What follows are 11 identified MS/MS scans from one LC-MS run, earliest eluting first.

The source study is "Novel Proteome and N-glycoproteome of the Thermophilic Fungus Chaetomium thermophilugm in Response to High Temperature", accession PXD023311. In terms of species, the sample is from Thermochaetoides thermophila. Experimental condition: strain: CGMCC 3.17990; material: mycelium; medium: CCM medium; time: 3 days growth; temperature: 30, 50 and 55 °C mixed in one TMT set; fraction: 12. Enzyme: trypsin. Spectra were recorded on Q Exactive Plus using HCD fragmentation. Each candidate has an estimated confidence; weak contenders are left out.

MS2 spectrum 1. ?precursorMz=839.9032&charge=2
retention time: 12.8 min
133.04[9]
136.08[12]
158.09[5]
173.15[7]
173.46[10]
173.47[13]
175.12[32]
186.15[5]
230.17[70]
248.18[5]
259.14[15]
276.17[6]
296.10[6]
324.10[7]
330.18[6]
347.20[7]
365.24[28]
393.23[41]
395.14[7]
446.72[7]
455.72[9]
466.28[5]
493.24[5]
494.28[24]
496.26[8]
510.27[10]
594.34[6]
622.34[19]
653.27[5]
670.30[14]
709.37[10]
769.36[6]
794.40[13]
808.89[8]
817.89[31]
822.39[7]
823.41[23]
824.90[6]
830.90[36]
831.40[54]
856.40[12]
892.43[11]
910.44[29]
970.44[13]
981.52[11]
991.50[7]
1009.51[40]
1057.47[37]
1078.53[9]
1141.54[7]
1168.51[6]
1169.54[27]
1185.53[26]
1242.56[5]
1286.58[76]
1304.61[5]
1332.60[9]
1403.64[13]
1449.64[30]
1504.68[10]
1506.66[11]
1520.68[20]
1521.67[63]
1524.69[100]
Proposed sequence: (tmt)-YTQSNSVC(cam)YATR
ID confidence: 99%
Runners-up: none
Mods: a TMT 6/10/11-plex tag on the N-terminus and carbamidomethylation on C8
Theoretical neutral mass: 1677.7984 Da
Taxon: Chaetomium thermophilum
Observed mass: 1677.792 Da
Residues the ladder does not order: none
Fragment ions: {"y1+": 175.12, "y2+": 276.17, "y3+": 347.20, "y4+": 510.27, "y5+": 670.30, "y6+": 769.36, "y7+": 856.40, "y8+": 970.44, "y9+": 1057.47, "y10+": 1185.53, "y11+": 1286.58, "b1+": 393.23, "b2+": 494.28, "b3+": 622.34, "b4+": 709.37, "b5+": 823.41, "b6+": 910.44, "b7+": 1009.51, "b8+": 1169.54, "b9+": 1332.60, "b10+": 1403.64, "b11+": 1504.68, "y1-NH3+": 158.09, "y2-NH3+": 259.14, "y3-NH3+": 330.18, "y4-NH3+": 493.24, "y5-NH3+": 653.27, "y10-NH3+": 1168.51, "b6-H2O+": 892.43, "b7-H2O+": 991.50, "a1+": 365.24, "a2+": 466.28, "a3+": 594.34, "a7+": 981.52, "a8+": 1141.54, "a9+": 1304.61, "precursor-H2O++": 830.90, "precursor-NH3++": 831.40, "internal C(cam)Y-CO": 296.10, "internal C(cam)Y": 324.10, "internal C(cam)YA": 395.14, "immonium C(cam)": 133.04, "immonium Y": 136.08, "whole tag": 230.17}

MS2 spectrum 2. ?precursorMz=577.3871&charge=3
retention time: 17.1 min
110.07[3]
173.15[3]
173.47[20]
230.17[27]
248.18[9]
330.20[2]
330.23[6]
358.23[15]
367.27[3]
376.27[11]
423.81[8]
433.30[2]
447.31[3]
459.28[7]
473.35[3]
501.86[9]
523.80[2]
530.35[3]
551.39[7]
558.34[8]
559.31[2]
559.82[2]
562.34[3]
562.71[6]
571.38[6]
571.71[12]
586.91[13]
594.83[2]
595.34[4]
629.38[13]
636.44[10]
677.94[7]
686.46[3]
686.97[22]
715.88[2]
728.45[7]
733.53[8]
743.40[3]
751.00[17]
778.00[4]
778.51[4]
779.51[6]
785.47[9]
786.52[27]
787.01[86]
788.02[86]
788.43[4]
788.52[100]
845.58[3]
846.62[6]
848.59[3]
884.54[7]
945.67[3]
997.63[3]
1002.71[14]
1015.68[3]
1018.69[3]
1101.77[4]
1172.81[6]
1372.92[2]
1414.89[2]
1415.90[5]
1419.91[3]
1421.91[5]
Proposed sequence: (tmt)-QTVAVGVIK(tmt)K(tmt)
ID confidence: 99%
Runners-up: none
Mods: a TMT 6/10/11-plex tag on the N-terminus, a TMT 6/10/11-plex tag on K9 and a TMT 6/10/11-plex tag on K10
Theoretical neutral mass: 1729.1434 Da
Taxon: Chaetomium thermophilum
Observed mass: 1729.139 Da
Residues the ladder does not order: none
Fragment ions: {"y1+": 376.27, "y2+": 733.53, "y2++": 367.27, "y3+": 846.62, "y3++": 423.81, "y4+": 945.67, "y4++": 473.35, "y5+": 1002.71, "y5++": 501.86, "y6+": 1101.77, "y6++": 551.39, "y7+": 1172.81, "y7++": 586.91, "y8++": 636.44, "y9+": 1372.92, "y9++": 686.97, "b1+": 358.23, "b2+": 459.28, "b3+": 558.34, "b4+": 629.38, "b5+": 728.45, "b6+": 785.47, "b7+": 884.54, "b8+": 997.63, "b9++": 677.94, "a1+": 330.23, "a3+": 530.35, "precursor-H2O+++": 571.38, "precursor-NH3+++": 571.71, "whole tag": 230.17}

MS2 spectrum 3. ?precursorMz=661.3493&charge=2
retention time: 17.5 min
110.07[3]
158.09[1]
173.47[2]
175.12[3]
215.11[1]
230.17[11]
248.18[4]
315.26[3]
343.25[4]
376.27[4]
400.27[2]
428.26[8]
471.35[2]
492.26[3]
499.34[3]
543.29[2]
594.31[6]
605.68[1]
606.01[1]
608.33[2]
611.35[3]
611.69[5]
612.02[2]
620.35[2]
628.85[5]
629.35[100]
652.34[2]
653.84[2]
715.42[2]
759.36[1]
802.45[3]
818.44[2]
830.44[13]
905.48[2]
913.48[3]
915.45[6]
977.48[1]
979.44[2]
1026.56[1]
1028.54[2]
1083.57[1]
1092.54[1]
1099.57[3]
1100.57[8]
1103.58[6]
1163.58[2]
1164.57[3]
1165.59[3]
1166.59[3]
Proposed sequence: (tmt)-LGVSEDM(ox)LGR
ID confidence: 99%
Runners-up: none
Mods: a TMT 6/10/11-plex tag on the N-terminus and oxidation on M7
Theoretical neutral mass: 1320.6910 Da
Taxon: Chaetomium thermophilum
Observed mass: 1320.684 Da
Residues the ladder does not order: S4-E5, L8-G9
Fragment ions: {"y1+": 175.12, "y4+": 492.26, "y9+": 979.44, "b1+": 343.25, "b2+": 400.27, "b3+": 499.34, "b5+": 715.42, "b6+": 830.44, "b7+": 977.48, "y1-NH3+": 158.09, "y2-NH3+": 215.11, "y4-CH4SO+": 428.26, "y5-CH4SO+": 543.29, "y7-CH4SO+": 759.36, "y9-CH4SO+": 915.45, "b7-CH4SO+": 913.48, "b8-CH4SO+": 1026.56, "a1+": 315.26, "a3+": 471.35, "a6+": 802.45, "precursor-CH4SO++": 629.35, "precursor-H2O++": 652.34, "whole tag": 230.17}

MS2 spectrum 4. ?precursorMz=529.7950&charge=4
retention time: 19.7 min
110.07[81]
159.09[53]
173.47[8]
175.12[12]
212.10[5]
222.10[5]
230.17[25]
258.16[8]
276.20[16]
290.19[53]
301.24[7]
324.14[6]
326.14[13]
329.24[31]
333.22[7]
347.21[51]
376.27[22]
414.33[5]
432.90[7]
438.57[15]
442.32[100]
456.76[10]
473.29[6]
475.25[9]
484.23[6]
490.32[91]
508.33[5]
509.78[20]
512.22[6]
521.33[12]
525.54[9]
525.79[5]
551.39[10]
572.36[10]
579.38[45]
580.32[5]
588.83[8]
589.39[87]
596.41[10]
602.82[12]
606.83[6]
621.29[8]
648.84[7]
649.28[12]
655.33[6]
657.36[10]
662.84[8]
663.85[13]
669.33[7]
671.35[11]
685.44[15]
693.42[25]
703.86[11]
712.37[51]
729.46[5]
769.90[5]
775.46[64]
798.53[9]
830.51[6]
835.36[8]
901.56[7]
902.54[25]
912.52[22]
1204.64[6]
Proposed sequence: (tmt)-VLHNPNNWHWVNK(tmt)
ID confidence: 99%
Runners-up: none
Mods: a TMT 6/10/11-plex tag on the N-terminus and a TMT 6/10/11-plex tag on K13
Theoretical neutral mass: 2115.1532 Da
Taxon: Chaetomium thermophilum
Observed mass: 2115.151 Da
Residues the ladder does not order: none
Fragment ions: {"y1+": 376.27, "y2+": 490.32, "y3+": 589.39, "y4+": 775.46, "y5+": 912.52, "y5++": 456.76, "y7++": 606.83, "y8++": 663.85, "y9++": 712.37, "y9+++": 475.25, "b1+": 329.24, "b2+": 442.32, "b3+": 579.38, "b3++": 290.19, "b4+": 693.42, "b4++": 347.21, "b7++": 509.78, "b8+": 1204.64, "b8++": 602.82, "b9++": 671.35, "y2-NH3+": 473.29, "y3-NH3+": 572.36, "y8-NH3++": 655.33, "y9-NH3++": 703.86, "b9-NH3++": 662.84, "a1+": 301.24, "a2+": 414.33, "a3+": 551.39, "precursor-NH3++++": 525.54, "internal NP": 212.10, "internal WH": 324.14, "internal NPN": 326.14, "internal PNNW": 512.22, "internal PNNWH": 649.28, "internal PNNWHW": 835.36, "immonium H": 110.07, "immonium W": 159.09, "whole tag": 230.17, "precursor-NH3++++ iso1": 525.79}

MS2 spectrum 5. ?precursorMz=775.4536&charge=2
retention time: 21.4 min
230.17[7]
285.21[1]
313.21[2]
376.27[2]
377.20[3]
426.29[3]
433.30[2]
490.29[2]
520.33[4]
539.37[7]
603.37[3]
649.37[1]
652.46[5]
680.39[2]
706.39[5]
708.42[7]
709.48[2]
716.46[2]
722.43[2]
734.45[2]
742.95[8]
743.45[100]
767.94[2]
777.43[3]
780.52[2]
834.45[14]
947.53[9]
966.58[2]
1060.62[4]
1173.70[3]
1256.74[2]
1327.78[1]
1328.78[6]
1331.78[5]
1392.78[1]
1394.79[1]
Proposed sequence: (tmt)-M(ox)LLLGAGESGK(tmt)
ID confidence: 99%
Runners-up: none
Mods: a TMT 6/10/11-plex tag on the N-terminus, oxidation on M1 and a TMT 6/10/11-plex tag on K11
Theoretical neutral mass: 1548.8951 Da
Taxon: Chaetomium thermophilum
Observed mass: 1548.893 Da
Residues the ladder does not order: none
Fragment ions: {"y1+": 376.27, "y2+": 433.30, "y3+": 520.33, "y4+": 649.37, "y5+": 706.39, "y6+": 777.43, "y7+": 834.45, "y8+": 947.53, "y9+": 1060.62, "y10+": 1173.70, "b1+": 377.20, "b2+": 490.29, "b3+": 603.37, "b4+": 716.46, "b2-CH4SO+": 426.29, "b3-CH4SO+": 539.37, "b4-CH4SO+": 652.46, "b5-CH4SO+": 709.48, "b6-CH4SO+": 780.52, "b8-CH4SO+": 966.58, "precursor-CH4SO++": 743.45, "whole tag": 230.17}

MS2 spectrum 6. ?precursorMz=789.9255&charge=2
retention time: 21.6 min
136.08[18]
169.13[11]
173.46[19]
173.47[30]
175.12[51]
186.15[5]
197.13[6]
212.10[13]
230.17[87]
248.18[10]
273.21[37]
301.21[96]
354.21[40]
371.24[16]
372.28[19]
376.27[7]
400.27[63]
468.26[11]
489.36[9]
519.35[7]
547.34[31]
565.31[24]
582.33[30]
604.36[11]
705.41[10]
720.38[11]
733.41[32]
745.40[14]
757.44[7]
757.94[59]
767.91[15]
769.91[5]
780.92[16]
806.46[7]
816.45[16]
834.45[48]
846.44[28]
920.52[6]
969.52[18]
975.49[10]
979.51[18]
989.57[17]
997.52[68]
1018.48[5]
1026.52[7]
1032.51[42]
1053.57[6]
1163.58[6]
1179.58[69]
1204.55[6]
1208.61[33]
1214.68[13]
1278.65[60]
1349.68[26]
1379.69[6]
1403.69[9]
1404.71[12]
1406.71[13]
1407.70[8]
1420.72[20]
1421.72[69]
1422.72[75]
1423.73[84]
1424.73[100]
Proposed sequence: (tmt)-AVFGETYPNPVR
ID confidence: 99%
Runners-up: none
Mods: a TMT 6/10/11-plex tag on the N-terminus
Theoretical neutral mass: 1577.8405 Da
Taxon: Chaetomium thermophilum
Observed mass: 1577.836 Da
Residues the ladder does not order: P8-N9, P10-V11
Fragment ions: {"y1+": 175.12, "y3+": 371.24, "y5+": 582.33, "y6+": 745.40, "y7+": 846.44, "y8+": 975.49, "y9+": 1032.51, "y10+": 1179.58, "y11+": 1278.65, "b1+": 301.21, "b2+": 400.27, "b3+": 547.34, "b4+": 604.36, "b5+": 733.41, "b6+": 834.45, "b7+": 997.52, "b9+": 1208.61, "y3-NH3+": 354.21, "y4-NH3+": 468.26, "y5-NH3+": 565.31, "b6-H2O+": 816.45, "b7-H2O+": 979.51, "a1+": 273.21, "a2+": 372.28, "a3+": 519.35, "a5+": 705.41, "a6+": 806.46, "a7+": 969.52, "precursor-H2O++": 780.92, "internal PV-CO": 169.13, "internal PV": 197.13, "internal PN": 212.10, "immonium Y": 136.08, "whole tag": 230.17}

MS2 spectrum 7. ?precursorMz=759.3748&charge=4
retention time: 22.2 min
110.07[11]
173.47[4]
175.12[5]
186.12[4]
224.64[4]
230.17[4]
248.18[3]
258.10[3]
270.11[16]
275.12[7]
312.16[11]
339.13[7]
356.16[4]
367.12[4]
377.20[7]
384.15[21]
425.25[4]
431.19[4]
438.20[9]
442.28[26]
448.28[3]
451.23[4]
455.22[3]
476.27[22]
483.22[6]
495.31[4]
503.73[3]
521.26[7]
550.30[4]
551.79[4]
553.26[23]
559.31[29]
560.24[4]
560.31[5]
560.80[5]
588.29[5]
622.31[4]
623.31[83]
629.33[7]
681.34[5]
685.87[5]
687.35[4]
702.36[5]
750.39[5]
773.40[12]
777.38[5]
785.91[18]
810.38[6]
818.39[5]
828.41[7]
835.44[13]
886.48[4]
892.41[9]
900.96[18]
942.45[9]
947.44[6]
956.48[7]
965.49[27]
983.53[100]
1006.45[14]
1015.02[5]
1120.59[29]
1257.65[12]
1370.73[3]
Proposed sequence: (tmt)-M(ox)VM(ox)PGDNVEMVAEIHHPIAMEPGLR
ID confidence: 99%
Runners-up: none
Mods: a TMT 6/10/11-plex tag on the N-terminus, oxidation on M1 and oxidation on M3
Theoretical neutral mass: 3033.4747 Da
Taxon: Chaetomium thermophilum
Observed mass: 3033.470 Da
Residues the ladder does not order: P4-G5, M20-E21, P22-L24
Fragment ions: {"y1+": 175.12, "y4+": 442.28, "y6+": 702.36, "y7+": 773.40, "y8+": 886.48, "y9+": 983.53, "y10+": 1120.59, "y10++": 560.80, "y11+": 1257.65, "y11++": 629.33, "y12+": 1370.73, "y12++": 685.87, "y13++": 750.39, "y14++": 785.91, "y15++": 835.44, "y16++": 900.96, "y17++": 965.49, "y18++": 1015.02, "b1+": 377.20, "b2+": 476.27, "b3+": 623.31, "b5+": 777.38, "b6+": 892.41, "b7+": 1006.45, "y4-NH3+": 425.25, "y10-H2O++": 551.79, "y17-H2O++": 956.48, "b3-CH4SO+": 559.31, "b6-CH4SO+": 828.41, "b7-CH4SO+": 942.45, "a2+": 448.28, "internal PGD": 270.11, "internal HH": 275.12, "internal PGDN": 384.15, "internal EMVA": 431.19, "internal AEIH": 451.23, "internal PGDNV": 483.22, "immonium H": 110.07, "whole tag": 230.17}

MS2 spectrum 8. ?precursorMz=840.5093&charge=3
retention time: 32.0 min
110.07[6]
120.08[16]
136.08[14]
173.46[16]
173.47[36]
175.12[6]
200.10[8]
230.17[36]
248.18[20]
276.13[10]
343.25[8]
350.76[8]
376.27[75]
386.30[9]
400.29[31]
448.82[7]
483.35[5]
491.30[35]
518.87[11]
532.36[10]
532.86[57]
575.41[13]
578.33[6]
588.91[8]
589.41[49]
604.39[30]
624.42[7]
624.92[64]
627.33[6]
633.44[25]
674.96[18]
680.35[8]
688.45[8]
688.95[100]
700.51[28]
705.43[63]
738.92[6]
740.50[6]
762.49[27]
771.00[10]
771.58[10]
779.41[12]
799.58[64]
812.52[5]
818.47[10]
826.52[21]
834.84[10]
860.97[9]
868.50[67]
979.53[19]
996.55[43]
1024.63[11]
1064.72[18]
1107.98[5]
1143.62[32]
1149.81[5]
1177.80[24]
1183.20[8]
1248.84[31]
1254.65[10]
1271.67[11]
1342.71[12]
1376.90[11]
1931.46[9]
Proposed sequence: (tmt)-LK(tmt)VPPAIAQFQYTLDK(tmt)
ID confidence: 99%
Runners-up: none
Mods: a TMT 6/10/11-plex tag on the N-terminus, a TMT 6/10/11-plex tag on K2 and a TMT 6/10/11-plex tag on K16
Theoretical neutral mass: 2518.5132 Da
Taxon: Chaetomium thermophilum
Observed mass: 2518.506 Da
Residues the ladder does not order: P5-A6
Fragment ions: {"y1+": 376.27, "y2+": 491.30, "y3+": 604.39, "y4+": 705.43, "y5+": 868.50, "y6+": 996.55, "y7+": 1143.62, "y8+": 1271.67, "y9+": 1342.71, "y13++": 860.97, "b1+": 343.25, "b2+": 700.51, "b2++": 350.76, "b3+": 799.58, "b3++": 400.29, "b4++": 448.82, "b6+": 1064.72, "b6++": 532.86, "b7+": 1177.80, "b7++": 589.41, "b8+": 1248.84, "b8++": 624.92, "b9+": 1376.90, "b9++": 688.95, "b10++": 762.49, "b11++": 826.52, "y6-NH3+": 979.53, "y8-NH3+": 1254.65, "y8-H2O++": 627.33, "a3+": 771.58, "a7+": 1149.81, "precursor-NH3+++": 834.84, "internal AQ": 200.10, "internal QF": 276.13, "internal PPAIAQ": 578.33, "immonium F": 120.08, "immonium Y": 136.08, "whole tag": 230.17}

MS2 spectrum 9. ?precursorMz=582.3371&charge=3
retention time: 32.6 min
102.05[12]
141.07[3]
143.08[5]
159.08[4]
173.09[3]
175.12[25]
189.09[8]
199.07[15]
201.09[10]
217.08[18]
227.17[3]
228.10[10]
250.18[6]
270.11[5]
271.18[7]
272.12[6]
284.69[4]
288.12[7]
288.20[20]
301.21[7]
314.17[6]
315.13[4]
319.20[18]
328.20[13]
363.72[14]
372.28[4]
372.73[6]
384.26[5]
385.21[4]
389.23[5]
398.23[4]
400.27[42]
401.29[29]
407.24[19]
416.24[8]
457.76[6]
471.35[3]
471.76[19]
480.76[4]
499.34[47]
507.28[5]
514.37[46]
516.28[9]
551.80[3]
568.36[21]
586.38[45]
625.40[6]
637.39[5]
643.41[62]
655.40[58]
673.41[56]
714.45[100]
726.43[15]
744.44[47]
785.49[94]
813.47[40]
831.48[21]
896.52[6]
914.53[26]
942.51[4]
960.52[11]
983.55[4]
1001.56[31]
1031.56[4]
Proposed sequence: (tmt)-AVVSSASEAAELLLR
ID confidence: 99%
Runners-up: none
Mods: a TMT 6/10/11-plex tag on the N-terminus
Theoretical neutral mass: 1743.9934 Da
Taxon: Chaetomium thermophilum
Observed mass: 1743.989 Da
Residues the ladder does not order: none
Fragment ions: {"y1+": 175.12, "y2+": 288.20, "y3+": 401.29, "y4+": 514.37, "y5+": 643.41, "y6+": 714.45, "y7+": 785.49, "y8+": 914.53, "y9+": 1001.56, "b1+": 301.21, "b2+": 400.27, "b3+": 499.34, "b4+": 586.38, "b5+": 673.41, "b6+": 744.44, "b7+": 831.48, "b8+": 960.52, "b9+": 1031.56, "y2-NH3+": 271.18, "y3-NH3+": 384.26, "y5-H2O+": 625.40, "y8-H2O+": 896.52, "y9-H2O+": 983.55, "b4-H2O+": 568.36, "b5-H2O+": 655.40, "b6-H2O+": 726.43, "b7-H2O+": 813.47, "b8-H2O+": 942.51, "a2+": 372.28, "a3+": 471.35, "internal SA-H2O": 141.07, "internal AA": 143.08, "internal SA": 159.08, "internal EA-CO": 173.09, "internal SE-CO": 189.09, "internal SE-H2O": 199.07, "internal EA": 201.09, "internal SE": 217.08, "internal LL": 227.17, "internal ASE-H2O": 270.11, "internal EAA": 272.12, "internal ASE": 288.12, "internal AEL": 314.17, "internal AAEL": 385.21, "immonium E": 102.05}

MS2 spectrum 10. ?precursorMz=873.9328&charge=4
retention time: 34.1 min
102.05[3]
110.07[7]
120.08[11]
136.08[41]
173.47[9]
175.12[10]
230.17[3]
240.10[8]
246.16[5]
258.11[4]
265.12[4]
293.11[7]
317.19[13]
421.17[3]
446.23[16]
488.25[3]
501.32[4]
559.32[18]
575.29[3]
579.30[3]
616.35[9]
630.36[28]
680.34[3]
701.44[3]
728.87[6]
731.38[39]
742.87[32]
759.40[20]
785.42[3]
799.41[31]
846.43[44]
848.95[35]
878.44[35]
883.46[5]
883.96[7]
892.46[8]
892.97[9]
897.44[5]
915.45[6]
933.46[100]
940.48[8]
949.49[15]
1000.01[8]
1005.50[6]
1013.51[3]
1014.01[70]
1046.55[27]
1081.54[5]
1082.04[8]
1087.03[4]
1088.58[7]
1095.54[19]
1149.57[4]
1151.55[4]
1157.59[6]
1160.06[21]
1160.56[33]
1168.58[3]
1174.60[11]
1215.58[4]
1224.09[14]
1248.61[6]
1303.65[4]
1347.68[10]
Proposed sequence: (tmt)-ATVDDFPLC(cam)VHLVSNEYEQLSSEALEAAR
ID confidence: 99%
Runners-up: none
Mods: a TMT 6/10/11-plex tag on the N-terminus and carbamidomethylation on C9
Theoretical neutral mass: 3491.7082 Da
Taxon: Chaetomium thermophilum
Observed mass: 3491.702 Da
Residues the ladder does not order: A1-V3, P7-L8
Fragment ions: {"y1+": 175.12, "y2+": 246.16, "y3+": 317.19, "y4+": 446.23, "y5+": 559.32, "y6+": 630.36, "y7+": 759.40, "y8+": 846.43, "y9+": 933.46, "y10+": 1046.55, "y11+": 1174.60, "y12+": 1303.65, "b3+": 501.32, "b4+": 616.35, "b5+": 731.38, "b6+": 878.44, "b8+": 1088.58, "b9+": 1248.61, "b10+": 1347.68, "b11++": 742.87, "b12++": 799.41, "b13++": 848.95, "b14++": 892.46, "b15++": 949.49, "b16++": 1014.01, "b17++": 1095.54, "b18++": 1160.06, "b19++": 1224.09, "y9-H2O+": 915.45, "b14-H2O++": 883.46, "b15-H2O++": 940.48, "b16-NH3++": 1005.50, "b17-NH3++": 1087.03, "b18-NH3++": 1151.55, "b19-NH3++": 1215.58, "internal EQ-H2O": 240.10, "internal EQ": 258.11, "internal EY-CO": 265.12, "internal EY": 293.11, "internal YEQ": 421.17, "immonium E": 102.05, "immonium H": 110.07, "immonium F": 120.08, "immonium Y": 136.08, "whole tag": 230.17, "b14-H2O++ iso1": 883.96, "b14++ iso1": 892.97, "b18++ iso1": 1160.56}

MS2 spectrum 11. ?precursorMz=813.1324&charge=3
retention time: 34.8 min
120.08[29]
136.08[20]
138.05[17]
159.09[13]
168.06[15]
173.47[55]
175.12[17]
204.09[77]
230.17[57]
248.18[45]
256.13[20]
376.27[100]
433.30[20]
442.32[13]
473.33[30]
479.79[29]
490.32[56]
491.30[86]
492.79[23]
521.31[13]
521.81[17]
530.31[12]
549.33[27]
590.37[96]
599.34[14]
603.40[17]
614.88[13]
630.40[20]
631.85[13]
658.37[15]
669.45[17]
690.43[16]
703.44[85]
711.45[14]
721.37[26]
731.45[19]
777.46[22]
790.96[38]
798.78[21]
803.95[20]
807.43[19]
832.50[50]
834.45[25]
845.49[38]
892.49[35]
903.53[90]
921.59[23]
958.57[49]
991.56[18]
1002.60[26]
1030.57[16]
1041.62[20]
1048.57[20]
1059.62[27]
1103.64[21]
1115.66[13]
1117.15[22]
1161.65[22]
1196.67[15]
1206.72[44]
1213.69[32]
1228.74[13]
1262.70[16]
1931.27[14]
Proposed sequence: (tmt)-FVQVPTTLLAM(ox)VDSSIGGK(tmt)
ID confidence: 99%
Runners-up: none
Mods: a TMT 6/10/11-plex tag on the N-terminus, oxidation on M11 and a TMT 6/10/11-plex tag on K19
Theoretical neutral mass: 2436.3704 Da
Taxon: Chaetomium thermophilum
Observed mass: 2436.375 Da
Residues the ladder does not order: F1-L8, A10-M11
Fragment ions: {"y1+": 376.27, "y2+": 433.30, "y3+": 490.32, "y4+": 603.40, "y5+": 690.43, "y6+": 777.46, "y7+": 892.49, "y8+": 991.56, "b8+": 1115.66, "b9+": 1228.74, "immonium F": 120.08, "whole tag": 230.17}
Further peaks fit a co-eluting peptide: (tmt)-TGEGFILTLAPSTPIPVLLNR/3 at m/z 813.48, with y1+ 175.12, y6+ 711.45, b5+ 721.37, b6+ 834.45, y8+ 921.59, y11+ 1206.72